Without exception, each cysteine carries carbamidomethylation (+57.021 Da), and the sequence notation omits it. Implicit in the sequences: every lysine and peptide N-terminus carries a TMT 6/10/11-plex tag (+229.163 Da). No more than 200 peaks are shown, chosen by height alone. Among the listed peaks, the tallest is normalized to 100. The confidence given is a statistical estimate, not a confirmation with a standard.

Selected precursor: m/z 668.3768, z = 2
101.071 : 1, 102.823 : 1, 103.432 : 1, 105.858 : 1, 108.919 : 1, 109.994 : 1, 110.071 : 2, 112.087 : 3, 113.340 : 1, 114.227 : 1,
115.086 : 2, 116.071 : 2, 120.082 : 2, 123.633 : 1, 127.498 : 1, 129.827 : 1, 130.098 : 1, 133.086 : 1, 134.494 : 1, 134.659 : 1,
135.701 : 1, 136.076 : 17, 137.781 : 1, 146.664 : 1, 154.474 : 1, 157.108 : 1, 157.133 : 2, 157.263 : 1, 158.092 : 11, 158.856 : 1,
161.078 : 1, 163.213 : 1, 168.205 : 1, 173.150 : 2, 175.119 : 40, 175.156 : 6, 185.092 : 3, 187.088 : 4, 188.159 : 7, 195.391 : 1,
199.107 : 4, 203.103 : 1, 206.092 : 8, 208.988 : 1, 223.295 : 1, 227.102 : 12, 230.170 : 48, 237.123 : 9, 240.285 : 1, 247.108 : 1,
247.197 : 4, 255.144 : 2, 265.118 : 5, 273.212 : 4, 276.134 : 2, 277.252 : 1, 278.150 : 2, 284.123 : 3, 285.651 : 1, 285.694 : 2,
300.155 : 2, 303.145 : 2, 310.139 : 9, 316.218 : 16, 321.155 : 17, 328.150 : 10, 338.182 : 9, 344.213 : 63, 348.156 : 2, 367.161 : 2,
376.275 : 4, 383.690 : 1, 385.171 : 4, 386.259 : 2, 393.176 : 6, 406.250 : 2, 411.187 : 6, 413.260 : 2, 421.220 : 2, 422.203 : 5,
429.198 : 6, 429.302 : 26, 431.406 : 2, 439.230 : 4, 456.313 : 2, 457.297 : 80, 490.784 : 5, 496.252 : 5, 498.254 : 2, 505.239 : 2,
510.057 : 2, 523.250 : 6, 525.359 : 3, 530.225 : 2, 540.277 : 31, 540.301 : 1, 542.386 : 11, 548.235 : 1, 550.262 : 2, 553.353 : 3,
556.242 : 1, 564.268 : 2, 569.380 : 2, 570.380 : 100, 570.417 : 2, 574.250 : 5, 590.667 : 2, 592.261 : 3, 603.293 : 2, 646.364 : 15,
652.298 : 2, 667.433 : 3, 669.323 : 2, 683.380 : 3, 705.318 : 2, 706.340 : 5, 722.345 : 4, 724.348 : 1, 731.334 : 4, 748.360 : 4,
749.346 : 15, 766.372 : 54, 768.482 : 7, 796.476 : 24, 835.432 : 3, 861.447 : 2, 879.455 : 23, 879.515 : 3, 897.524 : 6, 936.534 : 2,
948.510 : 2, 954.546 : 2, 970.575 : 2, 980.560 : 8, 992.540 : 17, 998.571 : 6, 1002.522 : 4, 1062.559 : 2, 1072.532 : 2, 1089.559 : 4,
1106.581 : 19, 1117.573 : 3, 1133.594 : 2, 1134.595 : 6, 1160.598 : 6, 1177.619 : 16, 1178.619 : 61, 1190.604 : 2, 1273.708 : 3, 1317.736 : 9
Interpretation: NLLPETTYR (confident)
Calculated monoisotopic mass: 1334.7397 Da
Precursor error: -0.5 ppm
Share of listed intensity explained: 68%
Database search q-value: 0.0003
Protein match: Fibronectin type III domain-containing protein 3B (Fndc3b, Q6NWW9)
Neutral mass: 1334.739 Da
What each peak is: y1 +R 175.119; y2 +Y 338.182; y3 +T 439.230; y4 +T 540.277; y6 +PE 766.372; y6^2+ 383.690; y7 +L 879.455; y8 +L 992.540; b1 +N 344.213; b2 +L 457.297; b3 +L 570.380; b5 +PE 796.476; b6 +T 897.524; b7 +T 998.571; y1-18 157.108; y1-17 158.092; y2-17 321.155; y3-18 421.220; y3-17 422.203; y4-17 523.250; y5-17 652.298; y6-18 748.360; y6-17 749.346; y7-18 861.447; b3-17 553.353; b6-18 879.515; b7-18 980.560; a1 316.218; a2 429.302; a3 542.386; a5 768.482; a7 970.575; TT-18 internal 185.092; PE-28 internal 199.107; TT internal 203.103; PE internal 227.102; TY-28 internal 237.123; TY-18 internal 247.108; TY internal 265.118; PET-18 internal 310.139; PET internal 328.150; PETT internal 429.198; PETTY internal 592.261; imm R-17 112.087; imm Y 136.076; tag ion 230.170

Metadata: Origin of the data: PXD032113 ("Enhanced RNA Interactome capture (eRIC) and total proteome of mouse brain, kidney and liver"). The sample originates from Mus musculus. Experimental condition: strain: C57BL/6J; genotype: wild type. The proteins were cleaved with trypsin. Instrument of acquisition: Orbitrap Fusion Lumos.